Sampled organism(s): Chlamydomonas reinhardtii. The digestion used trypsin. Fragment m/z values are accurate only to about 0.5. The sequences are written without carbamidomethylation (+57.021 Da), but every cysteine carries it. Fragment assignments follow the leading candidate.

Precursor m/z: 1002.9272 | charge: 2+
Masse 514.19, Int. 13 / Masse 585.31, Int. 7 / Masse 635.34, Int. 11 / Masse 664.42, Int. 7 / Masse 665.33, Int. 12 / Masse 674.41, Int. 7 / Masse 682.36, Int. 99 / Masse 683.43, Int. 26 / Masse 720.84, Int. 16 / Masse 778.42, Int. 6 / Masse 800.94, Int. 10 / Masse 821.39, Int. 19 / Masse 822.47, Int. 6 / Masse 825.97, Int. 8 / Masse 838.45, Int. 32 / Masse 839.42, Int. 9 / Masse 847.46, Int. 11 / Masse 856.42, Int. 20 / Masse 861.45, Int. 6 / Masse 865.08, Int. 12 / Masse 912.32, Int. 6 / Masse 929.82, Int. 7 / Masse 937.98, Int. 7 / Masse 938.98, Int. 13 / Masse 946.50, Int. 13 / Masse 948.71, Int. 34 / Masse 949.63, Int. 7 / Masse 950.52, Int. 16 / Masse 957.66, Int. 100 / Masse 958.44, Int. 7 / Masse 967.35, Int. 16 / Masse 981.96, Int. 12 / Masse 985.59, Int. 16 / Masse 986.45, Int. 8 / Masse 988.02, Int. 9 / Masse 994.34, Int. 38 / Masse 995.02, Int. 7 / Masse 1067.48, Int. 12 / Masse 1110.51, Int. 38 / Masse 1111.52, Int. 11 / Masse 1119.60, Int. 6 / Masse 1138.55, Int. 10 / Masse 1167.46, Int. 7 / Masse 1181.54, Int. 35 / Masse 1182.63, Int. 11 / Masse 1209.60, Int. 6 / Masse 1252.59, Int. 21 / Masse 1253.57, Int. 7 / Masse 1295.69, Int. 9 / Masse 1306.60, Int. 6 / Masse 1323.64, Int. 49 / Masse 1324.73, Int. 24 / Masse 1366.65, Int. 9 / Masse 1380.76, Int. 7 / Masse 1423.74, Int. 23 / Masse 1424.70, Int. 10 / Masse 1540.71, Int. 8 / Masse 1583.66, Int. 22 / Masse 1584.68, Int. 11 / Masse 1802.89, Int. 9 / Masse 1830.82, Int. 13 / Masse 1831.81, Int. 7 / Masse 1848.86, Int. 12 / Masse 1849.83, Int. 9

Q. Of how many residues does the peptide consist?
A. Residue count: 16.

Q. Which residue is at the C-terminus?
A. R (arginine).

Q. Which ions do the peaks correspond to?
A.
585.31: y4
635.34: y10²⁺
664.42: y5-H2O
665.33: y5-NH3
682.36: y5
683.43: y5 isotope
720.84: y12²⁺
800.94: y13²⁺
821.39: y6-NH3
822.47: y6-NH3 isotope
838.45: y6
839.42: y6 isotope
861.45: b8-NH3
865.08: y14²⁺
946.50: y15²⁺
950.52: y7-NH3
967.35: y7
994.34: parent-H2O²⁺
1110.51: y8-NH3
1111.52: y8-NH3 isotope
1167.46: b10
1181.54: y9-NH3
1182.63: y9-NH3 isotope
1252.59: y10-NH3
1253.57: y10-NH3 isotope
1306.60: b11-NH3
1323.64: b11
1324.73: b11 isotope
1366.65: y11-NH3
1583.66: y13-NH3
1584.68: y13-NH3 isotope
1830.82: b15
1831.81: b15 isotope

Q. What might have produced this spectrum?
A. IYQCGNAACERPSCYR - very strong

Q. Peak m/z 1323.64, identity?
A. m/z 1323.64 is due to b11, that is, the first 11 residues (IYQCGNAACER), charge 1+.

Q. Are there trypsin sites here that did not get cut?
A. Missed cleavages: none.